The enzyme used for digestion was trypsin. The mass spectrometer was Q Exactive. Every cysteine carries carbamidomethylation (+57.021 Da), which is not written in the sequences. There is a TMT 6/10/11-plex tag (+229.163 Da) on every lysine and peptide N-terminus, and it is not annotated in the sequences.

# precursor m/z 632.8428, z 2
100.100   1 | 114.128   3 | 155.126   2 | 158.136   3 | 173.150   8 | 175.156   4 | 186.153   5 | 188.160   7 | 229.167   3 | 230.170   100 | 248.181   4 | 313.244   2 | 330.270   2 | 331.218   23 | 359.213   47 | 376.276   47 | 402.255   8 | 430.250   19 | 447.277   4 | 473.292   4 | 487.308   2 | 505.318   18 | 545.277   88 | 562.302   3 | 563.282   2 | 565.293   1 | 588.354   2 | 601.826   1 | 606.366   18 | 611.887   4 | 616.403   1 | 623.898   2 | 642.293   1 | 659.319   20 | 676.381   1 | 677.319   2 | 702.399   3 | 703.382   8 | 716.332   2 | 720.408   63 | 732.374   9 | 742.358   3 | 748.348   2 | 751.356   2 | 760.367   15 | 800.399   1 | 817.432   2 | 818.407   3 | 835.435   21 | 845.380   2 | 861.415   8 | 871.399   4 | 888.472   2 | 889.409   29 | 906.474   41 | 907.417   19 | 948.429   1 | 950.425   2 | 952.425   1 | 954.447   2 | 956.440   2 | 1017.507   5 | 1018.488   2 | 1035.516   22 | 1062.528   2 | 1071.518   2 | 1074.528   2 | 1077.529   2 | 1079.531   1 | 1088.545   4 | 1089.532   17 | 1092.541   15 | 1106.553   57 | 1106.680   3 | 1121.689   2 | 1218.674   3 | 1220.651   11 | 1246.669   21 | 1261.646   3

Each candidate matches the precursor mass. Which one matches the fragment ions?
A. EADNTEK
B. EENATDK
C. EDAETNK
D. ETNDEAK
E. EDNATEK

A
b and y ions matched in the spectrum: 12 for A, 4 for B, 6 for C, 4 for D and 8 for E.

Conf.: 99%
Fragment matches: 230.170: intact tag | 545.277: b3 | 720.408: y4 | 376.276: y1 | 359.213: b1 | 906.474: y6 | 889.409: b6 | 331.218: a1 | 835.435: y5 | 659.319: b4 | 430.250: b2 | 505.318: y2 | 606.366: y3 | 760.367: b5 | 732.374: a5 | 402.255: a2 | 861.415: a6 | 703.382: y4-17 | 871.399: b6-18 | 742.358: b5-18 | 702.399: y4-18 | 818.407: y5-17 | 487.308: y2-18 | 817.432: y5-18 | 588.354: y3-18 | 642.293: b4-17